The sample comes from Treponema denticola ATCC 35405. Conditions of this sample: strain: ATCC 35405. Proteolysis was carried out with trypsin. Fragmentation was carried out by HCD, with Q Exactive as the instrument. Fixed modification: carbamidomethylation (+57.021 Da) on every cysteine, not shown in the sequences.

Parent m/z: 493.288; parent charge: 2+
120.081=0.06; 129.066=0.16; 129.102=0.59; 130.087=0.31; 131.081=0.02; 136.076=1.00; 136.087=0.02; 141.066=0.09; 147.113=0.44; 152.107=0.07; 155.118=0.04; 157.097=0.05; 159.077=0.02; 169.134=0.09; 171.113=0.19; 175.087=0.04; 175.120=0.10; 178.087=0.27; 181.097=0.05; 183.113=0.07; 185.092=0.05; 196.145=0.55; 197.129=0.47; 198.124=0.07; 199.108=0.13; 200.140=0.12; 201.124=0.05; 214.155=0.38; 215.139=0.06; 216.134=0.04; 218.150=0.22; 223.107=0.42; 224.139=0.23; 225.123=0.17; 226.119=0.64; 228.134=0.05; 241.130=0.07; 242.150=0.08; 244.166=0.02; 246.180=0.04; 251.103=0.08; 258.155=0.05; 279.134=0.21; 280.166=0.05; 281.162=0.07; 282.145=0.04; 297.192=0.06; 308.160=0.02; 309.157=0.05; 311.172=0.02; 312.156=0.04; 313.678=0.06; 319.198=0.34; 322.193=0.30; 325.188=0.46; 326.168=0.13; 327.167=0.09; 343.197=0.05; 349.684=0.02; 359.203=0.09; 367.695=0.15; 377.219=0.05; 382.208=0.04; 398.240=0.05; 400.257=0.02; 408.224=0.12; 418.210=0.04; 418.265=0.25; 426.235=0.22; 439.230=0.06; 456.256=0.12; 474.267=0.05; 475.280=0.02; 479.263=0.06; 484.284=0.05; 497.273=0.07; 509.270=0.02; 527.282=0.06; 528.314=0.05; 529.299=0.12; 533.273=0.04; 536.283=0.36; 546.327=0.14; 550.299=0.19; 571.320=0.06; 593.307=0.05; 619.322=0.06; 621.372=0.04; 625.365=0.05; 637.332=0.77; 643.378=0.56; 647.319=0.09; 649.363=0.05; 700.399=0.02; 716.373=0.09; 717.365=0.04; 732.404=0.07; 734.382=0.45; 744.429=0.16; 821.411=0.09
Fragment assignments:
147.113: y1
218.150: y2
319.198: y3
418.265: y4
546.327: y5
643.378: y6
322.193: y6(2+)
744.429: y7
242.150: b2
343.197: b3
129.102: y1-H2O
130.087: y1-NH3
200.140: y2-H2O
201.124: y2-NH3
400.257: y4-H2O
528.314: y5-H2O
529.299: y5-NH3
625.365: y6-H2O
313.678: y6-NH3(2+)
224.139: b2-H2O
225.123: b2-NH3
325.188: b3-H2O
326.168: b3-NH3
550.299: b5-H2O
649.363: b6-H2O
214.155: a2
484.284: prec-H2O(2+)
309.157: internal TPQ-H2O
327.167: internal TPQ
426.235: internal TPQV
497.273: internal PQVTA
Sequences that fit: {"QLTPQVTAK": "high, 99%"}
Modified residues: none
Elemental formula: C43H76N12O14
Matched intensity: 41%
Bond coverage: 7 of 8
From protein: Major outer sheath protein (TDE_0405, F7IWF6)
Residues: 21-29
Species: Treponema denticola